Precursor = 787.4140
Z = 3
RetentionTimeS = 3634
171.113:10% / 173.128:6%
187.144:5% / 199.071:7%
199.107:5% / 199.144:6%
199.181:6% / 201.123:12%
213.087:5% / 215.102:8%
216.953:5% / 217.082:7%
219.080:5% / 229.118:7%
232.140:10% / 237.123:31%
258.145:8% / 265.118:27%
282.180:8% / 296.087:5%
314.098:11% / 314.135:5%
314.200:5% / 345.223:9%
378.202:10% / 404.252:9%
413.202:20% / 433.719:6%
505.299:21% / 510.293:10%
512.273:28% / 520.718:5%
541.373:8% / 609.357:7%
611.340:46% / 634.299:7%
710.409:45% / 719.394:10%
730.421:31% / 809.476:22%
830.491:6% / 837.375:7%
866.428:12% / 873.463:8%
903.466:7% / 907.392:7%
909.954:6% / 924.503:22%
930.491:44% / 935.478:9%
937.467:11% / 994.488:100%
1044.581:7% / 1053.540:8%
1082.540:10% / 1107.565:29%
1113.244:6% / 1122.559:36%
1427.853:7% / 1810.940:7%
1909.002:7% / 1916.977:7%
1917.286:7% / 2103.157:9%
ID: TPDVVVVVDESLIGAM(+15.99)DVTSGLK
Match confidence: 99%
Molecular formula: C102H174N24O37S
Monoisotopic mass: 2359.2192 Da
Precursor error: +0.4 ppm
Matched intensity: 66%
Bonds covered: 16 of 22
Protein match: Pyruvate/ketoisovalerate oxidoreductases common subunit gamma (COPRO5265_1199, B5Y9R0)
Position in protein: 69-91
Organism: Coprothermobacter proteolyticus
Ion assignments: a2 at 171.113, int. SL-CO at 173.128, int. ES-H2O at 199.071, b2 at 199.107, int. VV at 199.144, int. SL at 201.123, int. PD at 213.087, int. DV at 215.102, int. ES at 217.082, int. AM(+15.99) at 219.080, int. SGL at 258.145, b3 at 314.135, y4 at 404.252, b4 at 413.202, y8 2+ at 433.719, y5 at 505.299, int. PDVVV at 510.293, b5 at 512.273, int. PDVVVV at 609.357, b6 at 611.340, b7 at 710.409, y7 at 719.394, b8 at 809.476, y8 at 866.428, y9-CH4SO at 873.463, b9 at 924.503, y10-CH4SO at 930.491, y9 at 937.467, y10 at 994.488, b10 at 1053.540, y11 at 1107.565, b11-H2O at 1122.559

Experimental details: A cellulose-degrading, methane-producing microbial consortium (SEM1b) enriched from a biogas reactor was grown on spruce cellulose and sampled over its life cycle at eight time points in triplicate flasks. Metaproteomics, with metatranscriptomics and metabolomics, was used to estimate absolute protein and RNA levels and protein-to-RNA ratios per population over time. Conditions of this sample: organism: SEM1b microbial consortium (Ruminiclostridium thermocellum, Coprothermobacter proteolyticus, Methanothermobacter thermautotrophicus and others); material: cells from culture; medium: spruce cellulose medium; time: 13 h. The proteins had been digested by trypsin. Precursors were fragmented using HCD; instrument: Q Exactive.